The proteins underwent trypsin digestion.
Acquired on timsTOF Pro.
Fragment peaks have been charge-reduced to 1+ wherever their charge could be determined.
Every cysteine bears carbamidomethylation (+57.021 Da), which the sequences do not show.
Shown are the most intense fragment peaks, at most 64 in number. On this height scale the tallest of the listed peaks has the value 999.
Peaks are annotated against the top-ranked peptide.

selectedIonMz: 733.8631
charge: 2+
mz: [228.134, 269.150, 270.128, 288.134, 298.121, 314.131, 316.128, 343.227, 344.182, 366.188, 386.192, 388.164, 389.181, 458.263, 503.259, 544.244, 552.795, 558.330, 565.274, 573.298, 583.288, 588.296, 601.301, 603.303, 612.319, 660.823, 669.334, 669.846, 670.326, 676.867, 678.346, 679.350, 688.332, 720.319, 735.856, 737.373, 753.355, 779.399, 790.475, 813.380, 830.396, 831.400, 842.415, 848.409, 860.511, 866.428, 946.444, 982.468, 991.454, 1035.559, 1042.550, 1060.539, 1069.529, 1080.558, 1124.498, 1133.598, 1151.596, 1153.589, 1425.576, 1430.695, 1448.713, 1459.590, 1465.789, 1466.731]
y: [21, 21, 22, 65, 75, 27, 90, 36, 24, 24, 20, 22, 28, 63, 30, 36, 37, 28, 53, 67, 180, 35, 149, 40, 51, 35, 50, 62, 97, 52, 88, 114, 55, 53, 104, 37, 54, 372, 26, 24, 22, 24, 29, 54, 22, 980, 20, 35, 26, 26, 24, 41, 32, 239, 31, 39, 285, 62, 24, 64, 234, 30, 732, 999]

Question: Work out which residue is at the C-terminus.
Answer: Residue: lysine (K).

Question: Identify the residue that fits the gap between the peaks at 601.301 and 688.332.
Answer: The step is 87.031; serine (S) has residue mass 87.032 and matches it.

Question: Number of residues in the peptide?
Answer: The peptide is 12 residues long.

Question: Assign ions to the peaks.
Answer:
458.263: y4
678.346: y6
779.399: y7
866.428: y8
1080.558: y9
1151.596: y10
669.334: y11(2+)
316.128: b2
601.301: b4
688.332: b5
1124.498: b9
848.409: y8-18
1133.598: y10-18
660.823: y11-17(2+)
298.121: b2-18
583.288: b4-18
670.326: b5-18
386.192: b6-18(2+)
991.454: b8-18
288.134: a2

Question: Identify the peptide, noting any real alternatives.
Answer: EWAK[+86.0368]STGYDPVK 90%

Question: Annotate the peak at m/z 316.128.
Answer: That's b2 at m/z 316.128, in other words the first 2 residues (EW), charge 1+.

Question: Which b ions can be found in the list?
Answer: b2, b4, b5 and b9.

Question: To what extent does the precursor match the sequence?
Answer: Compared with the calculated m/z (733.8617), the error amounts to +1.9 ppm.